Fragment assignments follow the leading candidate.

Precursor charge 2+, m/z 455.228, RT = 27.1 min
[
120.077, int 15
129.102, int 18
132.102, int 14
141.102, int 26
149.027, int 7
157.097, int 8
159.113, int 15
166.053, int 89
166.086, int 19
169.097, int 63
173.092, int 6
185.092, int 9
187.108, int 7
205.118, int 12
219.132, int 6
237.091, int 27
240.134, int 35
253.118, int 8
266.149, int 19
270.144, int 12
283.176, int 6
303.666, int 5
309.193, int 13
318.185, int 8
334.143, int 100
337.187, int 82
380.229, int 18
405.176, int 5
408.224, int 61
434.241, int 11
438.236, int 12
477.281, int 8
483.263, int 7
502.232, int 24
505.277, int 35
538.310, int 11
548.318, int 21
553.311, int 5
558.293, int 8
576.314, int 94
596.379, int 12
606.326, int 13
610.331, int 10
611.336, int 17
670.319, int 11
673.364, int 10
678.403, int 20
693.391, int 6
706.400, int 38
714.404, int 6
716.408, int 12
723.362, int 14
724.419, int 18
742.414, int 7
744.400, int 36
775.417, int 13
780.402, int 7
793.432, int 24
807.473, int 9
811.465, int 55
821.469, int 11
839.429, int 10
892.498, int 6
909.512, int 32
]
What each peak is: 166.05 [y1+ +M[Oxidation]]; 237.09 [y2+ +A]; 334.14 [y3+ +P]; 405.18 [y4+ +A]; 502.23 [y5+ +P]; 670.32 [y7+ +PA]; 169.10 [b2+ +AP]; 240.13 [b3+ +A]; 337.19 [b4+ +P]; 408.22 [b5+ +A]; 505.28 [b6+ +P]; 576.31 [b7+ +A]; 673.36 [b8+ +P]; 744.40 [b9+ +A]; 173.09 [y2-CH4SO+]; 270.14 [y3-CH4SO+]; 438.24 [y5-CH4SO+]; 606.33 [y7-CH4SO+]; 141.10 [a2+]; 309.19 [a4+]; 380.23 [a5+]; 477.28 [a6+]; 548.32 [a7+]; 716.41 [a9+]; 266.15 [PAP internal]; 434.24 [PAPAP internal]
Best hit: APAPAPAPAM[Oxidation]
Estimated confidence: 98%
Mods: oxidation on M10
Formula: C40H64N10O12S
Bond coverage: 8 of 9
Taxon: Homo sapiens
Precursor neutral mass: 908.441 Da
Order not shown by the fragments: A1-P2

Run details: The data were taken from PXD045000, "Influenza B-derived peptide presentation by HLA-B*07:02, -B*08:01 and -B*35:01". Organism: Homo sapiens. Undigested sample; no protease applied. Instrument of acquisition: Q Exactive.